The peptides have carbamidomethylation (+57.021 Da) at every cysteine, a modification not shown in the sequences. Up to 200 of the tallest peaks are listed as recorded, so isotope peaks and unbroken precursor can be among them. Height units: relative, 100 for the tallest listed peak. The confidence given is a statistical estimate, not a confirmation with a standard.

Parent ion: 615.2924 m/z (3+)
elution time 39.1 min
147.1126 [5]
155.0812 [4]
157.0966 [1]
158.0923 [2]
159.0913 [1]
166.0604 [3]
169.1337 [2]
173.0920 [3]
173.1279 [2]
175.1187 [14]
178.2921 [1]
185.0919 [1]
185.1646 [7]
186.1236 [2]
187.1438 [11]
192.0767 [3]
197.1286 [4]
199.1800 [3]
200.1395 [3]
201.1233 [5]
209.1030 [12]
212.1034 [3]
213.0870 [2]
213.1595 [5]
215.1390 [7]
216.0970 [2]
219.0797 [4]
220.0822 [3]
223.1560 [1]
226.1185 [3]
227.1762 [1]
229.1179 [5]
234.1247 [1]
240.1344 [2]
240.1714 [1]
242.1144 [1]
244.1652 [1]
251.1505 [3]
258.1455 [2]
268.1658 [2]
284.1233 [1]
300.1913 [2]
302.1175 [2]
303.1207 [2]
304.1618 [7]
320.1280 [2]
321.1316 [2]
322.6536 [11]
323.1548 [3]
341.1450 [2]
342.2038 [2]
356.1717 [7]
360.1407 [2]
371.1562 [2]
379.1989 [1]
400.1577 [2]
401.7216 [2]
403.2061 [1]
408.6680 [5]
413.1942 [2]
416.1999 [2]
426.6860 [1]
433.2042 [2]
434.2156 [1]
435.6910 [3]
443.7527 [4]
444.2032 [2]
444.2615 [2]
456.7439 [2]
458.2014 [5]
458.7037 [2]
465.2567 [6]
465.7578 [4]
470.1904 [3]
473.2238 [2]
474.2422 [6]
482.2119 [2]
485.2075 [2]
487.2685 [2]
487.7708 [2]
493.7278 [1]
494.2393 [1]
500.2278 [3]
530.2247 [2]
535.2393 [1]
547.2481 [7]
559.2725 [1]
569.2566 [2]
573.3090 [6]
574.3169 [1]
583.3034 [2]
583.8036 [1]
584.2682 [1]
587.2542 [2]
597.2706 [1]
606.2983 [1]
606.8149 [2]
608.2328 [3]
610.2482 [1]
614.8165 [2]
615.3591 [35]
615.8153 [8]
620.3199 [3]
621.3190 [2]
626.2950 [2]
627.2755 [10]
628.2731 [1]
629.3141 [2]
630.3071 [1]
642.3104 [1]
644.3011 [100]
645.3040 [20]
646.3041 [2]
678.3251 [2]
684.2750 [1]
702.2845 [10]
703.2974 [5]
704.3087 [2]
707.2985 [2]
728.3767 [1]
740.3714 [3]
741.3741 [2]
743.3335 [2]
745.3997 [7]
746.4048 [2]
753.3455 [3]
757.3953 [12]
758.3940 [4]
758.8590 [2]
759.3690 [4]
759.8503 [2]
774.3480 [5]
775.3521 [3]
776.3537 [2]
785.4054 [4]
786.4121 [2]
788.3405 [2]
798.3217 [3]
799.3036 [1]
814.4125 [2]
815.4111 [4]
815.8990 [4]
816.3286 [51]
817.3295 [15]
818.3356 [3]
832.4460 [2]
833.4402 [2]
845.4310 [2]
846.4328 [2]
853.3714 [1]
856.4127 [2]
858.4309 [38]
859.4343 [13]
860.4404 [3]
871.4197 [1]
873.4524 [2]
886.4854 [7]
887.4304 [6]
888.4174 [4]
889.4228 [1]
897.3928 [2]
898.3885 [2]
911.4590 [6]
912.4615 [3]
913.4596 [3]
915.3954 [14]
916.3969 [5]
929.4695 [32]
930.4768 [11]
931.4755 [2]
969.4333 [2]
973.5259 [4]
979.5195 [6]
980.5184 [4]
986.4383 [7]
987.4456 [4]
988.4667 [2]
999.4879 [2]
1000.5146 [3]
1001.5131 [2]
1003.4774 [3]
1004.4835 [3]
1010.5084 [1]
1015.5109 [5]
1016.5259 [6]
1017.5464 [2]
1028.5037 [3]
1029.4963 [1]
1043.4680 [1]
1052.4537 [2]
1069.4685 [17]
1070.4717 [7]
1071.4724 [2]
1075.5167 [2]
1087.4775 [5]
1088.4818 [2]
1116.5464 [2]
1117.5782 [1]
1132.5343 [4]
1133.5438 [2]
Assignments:
| m/z | ion |
|---|---|
| 175.1187 | y1 |
| 304.1618 | y2 |
| 433.2042 | y3 |
| 547.2481 | y4 |
| 644.3011 | y5 |
| 322.6536 | y5(2+) |
| 379.1989 | y6(2+) |
| 858.4309 | y7 |
| 929.4695 | y8 |
| 629.3141 | y11(2+) |
| 209.1030 | b2 |
| 356.1717 | b3 |
| 413.1942 | b4 |
| 500.2278 | b5 |
| 587.2542 | b6 |
| 702.2845 | b7 |
| 816.3286 | b8 |
| 408.6680 | b8(2+) |
| 915.3954 | b9 |
| 458.2014 | b9(2+) |
| 986.4383 | b10 |
| 1087.4775 | b11 |
| 158.0923 | y1-NH3 |
| 530.2247 | y4-NH3 |
| 626.2950 | y5-H2O |
| 627.2755 | y5-NH3 |
| 911.4590 | y8-H2O |
| 482.2119 | b5-H2O |
| 684.2750 | b7-H2O |
| 798.3217 | b8-H2O |
| 799.3036 | b8-NH3 |
| 400.1577 | b8-NH3(2+) |
| 897.3928 | b9-H2O |
| 485.2075 | b10-NH3(2+) |
| 1069.4685 | b11-H2O |
| 535.2393 | b11-H2O(2+) |
| 155.0812 | int. AT-H2O |
| 173.0920 | int. AT |
| 212.1034 | int. PN |
| 341.1450 | int. PNE |
| 470.1904 | int. PNEE |
| 323.1548 | y5(2+) isotope |
| 458.7037 | b9(2+) isotope |
| 628.2731 | y5-NH3 isotope |
| 645.3040 | y5 isotope |
| 646.3041 | y5 2nd isotope |
| 817.3295 | b8 isotope |
| 818.3356 | b8 2nd isotope |
| 859.4343 | y7 isotope |
| 860.4404 | y7 2nd isotope |
| 898.3885 | b9-H2O isotope |
| 912.4615 | y8-H2O isotope |
| 913.4596 | y8-H2O 2nd isotope |
| 916.3969 | b9 isotope |
| 930.4768 | y8 isotope |
| 931.4755 | y8 2nd isotope |
| 987.4456 | b10 isotope |
| 1070.4717 | b11-H2O isotope |
| 1071.4724 | b11-H2O 2nd isotope |
| 1088.4818 | b11 isotope |
Suggested sequence: AHFGSSDNVATIPNEER, firm, 99%
PTMs: none
Calculated monoisotopic mass: 1842.8497 Da
Precursor mass error: +3.1 ppm
Share of listed intensity explained: 55%
Bonds covered: 15 of 16
Organism: Zalophus californianus
Neutral mass: 1842.855 Da
Probable second peptide in the scan: LTEELAVANNR (2+), giving b2 215.1390, y3 403.2061, b4 473.2238, y4 474.2422, y5 573.3090, y9 1015.5109

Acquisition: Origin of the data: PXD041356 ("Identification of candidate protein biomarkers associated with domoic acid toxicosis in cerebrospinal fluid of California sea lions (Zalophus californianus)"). This sample is of Zalophus californianus origin. Recorded for this sample: material: cerebrospinal fluid; setting: stranded animals in rehabilitation, collected post-mortem. Cleaved with trypsin. Which instrument? Orbitrap Fusion Lumos.